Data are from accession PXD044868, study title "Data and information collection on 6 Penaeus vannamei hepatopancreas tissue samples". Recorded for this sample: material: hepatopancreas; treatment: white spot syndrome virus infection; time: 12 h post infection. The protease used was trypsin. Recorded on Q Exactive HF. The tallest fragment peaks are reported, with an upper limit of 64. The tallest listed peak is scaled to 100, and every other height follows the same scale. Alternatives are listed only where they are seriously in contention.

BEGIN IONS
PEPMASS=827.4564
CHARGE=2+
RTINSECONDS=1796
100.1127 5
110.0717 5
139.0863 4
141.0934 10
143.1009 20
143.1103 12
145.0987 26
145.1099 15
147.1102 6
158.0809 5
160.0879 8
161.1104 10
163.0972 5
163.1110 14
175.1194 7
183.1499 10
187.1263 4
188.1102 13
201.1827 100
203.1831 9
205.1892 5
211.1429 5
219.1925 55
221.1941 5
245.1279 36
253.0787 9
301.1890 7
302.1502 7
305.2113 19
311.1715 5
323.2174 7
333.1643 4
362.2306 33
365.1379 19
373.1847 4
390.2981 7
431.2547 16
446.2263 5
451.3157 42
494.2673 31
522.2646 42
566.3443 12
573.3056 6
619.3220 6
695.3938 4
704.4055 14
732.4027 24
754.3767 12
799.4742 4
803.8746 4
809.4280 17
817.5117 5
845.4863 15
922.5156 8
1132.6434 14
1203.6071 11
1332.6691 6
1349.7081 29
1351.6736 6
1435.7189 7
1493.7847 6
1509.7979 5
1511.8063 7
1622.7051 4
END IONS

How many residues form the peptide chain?
9 residues.

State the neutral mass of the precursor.
Subtract 1.00728 from the m/z and multiply the result by 2: 1652.898 Da.

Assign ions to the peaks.
305.2113 whole tag, 362.2306 b1+, 451.3157 y1+, 494.2673 a2+, 522.2646 b2+, 566.3443 y2+, 619.3220 b3+, 695.3938 y3+, 704.4055 a4+, 732.4027 b4+, 809.4280 y4+, 845.4863 b5+, 922.5156 y5+, 1132.6434 y7+, 1203.6071 b8+

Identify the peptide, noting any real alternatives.
- [+304.2054]-GC[+57.0215]PILNEDK[+304.2054] - 99%

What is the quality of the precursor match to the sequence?
Error in ppm: -2.1 (calculated m/z 827.4581).

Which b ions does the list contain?
b1, b2, b3, b4, b5 and b8.

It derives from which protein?
Adenylate kinase isoenzyme 6 homolog (C7M84_016288, A0A3R7Q0Y0), residues 53 to 61.